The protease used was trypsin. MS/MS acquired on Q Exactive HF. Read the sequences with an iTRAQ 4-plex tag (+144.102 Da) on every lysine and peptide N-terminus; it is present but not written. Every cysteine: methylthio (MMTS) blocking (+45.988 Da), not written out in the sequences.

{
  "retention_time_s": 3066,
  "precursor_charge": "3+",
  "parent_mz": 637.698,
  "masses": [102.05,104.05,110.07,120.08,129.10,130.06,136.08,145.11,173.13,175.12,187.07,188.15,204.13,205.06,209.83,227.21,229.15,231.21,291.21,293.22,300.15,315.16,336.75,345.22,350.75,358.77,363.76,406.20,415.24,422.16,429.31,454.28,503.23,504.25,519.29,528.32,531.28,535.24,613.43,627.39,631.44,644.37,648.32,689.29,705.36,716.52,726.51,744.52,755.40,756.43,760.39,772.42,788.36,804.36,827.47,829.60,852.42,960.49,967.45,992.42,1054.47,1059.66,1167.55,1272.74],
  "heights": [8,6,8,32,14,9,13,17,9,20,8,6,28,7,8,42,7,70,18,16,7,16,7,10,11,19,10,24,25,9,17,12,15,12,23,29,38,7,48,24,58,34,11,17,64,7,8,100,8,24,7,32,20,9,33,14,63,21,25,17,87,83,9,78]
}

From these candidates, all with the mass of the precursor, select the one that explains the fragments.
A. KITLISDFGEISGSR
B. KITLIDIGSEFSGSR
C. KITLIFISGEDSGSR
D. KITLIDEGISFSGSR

A
Compare the matched b and y ions: 13 for A, 7 for B, 7 for C and 7 for D.

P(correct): 0.99
Assigned peaks: 102.05: immonium E | 120.08: immonium F | 145.11: cleaved tag | 175.12: y1+ | 187.07: internal GE | 300.15: internal GEI | 363.76: b4-H2O++ | 406.20: y4+ | 429.31: b5++ | 519.29: y5+ | 613.43: b3-H2O+ | 631.44: b3+ | 648.32: y6+ | 705.36: y7+ | 716.52: a4+ | 726.51: b4-H2O+ | 744.52: b4+ | 852.42: y8+ | 967.45: y9+ | 1054.47: y10+ | 1059.66: b7+ | 1167.55: y11+